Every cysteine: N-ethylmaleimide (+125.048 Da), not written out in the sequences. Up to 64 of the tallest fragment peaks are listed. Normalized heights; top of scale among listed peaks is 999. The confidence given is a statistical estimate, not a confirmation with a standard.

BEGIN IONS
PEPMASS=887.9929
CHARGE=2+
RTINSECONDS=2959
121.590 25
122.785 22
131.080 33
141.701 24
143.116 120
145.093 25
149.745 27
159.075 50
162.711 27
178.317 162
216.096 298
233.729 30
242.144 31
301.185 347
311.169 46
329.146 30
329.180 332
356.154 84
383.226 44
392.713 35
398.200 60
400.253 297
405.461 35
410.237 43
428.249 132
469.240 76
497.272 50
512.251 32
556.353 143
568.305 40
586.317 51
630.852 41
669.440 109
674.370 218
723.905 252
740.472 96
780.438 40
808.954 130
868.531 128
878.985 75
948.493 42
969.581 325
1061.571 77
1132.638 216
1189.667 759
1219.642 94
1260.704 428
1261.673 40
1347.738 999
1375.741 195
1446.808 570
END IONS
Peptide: SAGIVSAGYTQALRPGVK (99%)
Monoisotopic mass: 1773.9737 Da
Precursor error: -1.4 ppm
Bonds covered: 13 of 17
Specificity: one end was not made by the enzyme
Fragment ions: 1347.738 (y13), 1189.667 (y11), 1446.808 (y14), 1260.704 (y12), 301.185 (a4), 329.180 (b4), 969.581 (y9), 216.096 (b3), 400.253 (y4), 723.905 (y14²⁺), 674.370 (y13²⁺), 1132.638 (y10), 1375.741 (b14), 556.353 (y5), 428.249 (b5), 808.954 (y16²⁺), 868.531 (y8), 669.440 (y6), 740.472 (y7), 1219.642 (b13), 878.985 (precursor-H2O²⁺), 586.317 (b7), 159.075 (b2), 497.272 (b6-H2O), 311.169 (b4-H2O), 383.226 (y4-NH3), 410.237 (b5-H2O), 630.852 (y12²⁺), 780.438 (y15²⁺), 568.305 (b7-H2O), 131.080 (a2)

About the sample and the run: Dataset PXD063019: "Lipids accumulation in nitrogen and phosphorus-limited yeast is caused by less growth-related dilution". The study's record names Yarrowia lipolytica and Rhodotorula toruloides. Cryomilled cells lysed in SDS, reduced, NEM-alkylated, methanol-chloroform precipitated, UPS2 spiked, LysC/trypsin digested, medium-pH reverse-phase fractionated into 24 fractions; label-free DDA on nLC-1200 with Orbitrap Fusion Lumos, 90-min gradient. Experimental condition: strain: IFO0880; material: cells; method: label-free data-dependent acquisition, Orbitrap Fusion Lumos. The protease used was trypsin. Precursors were fragmented using HCD.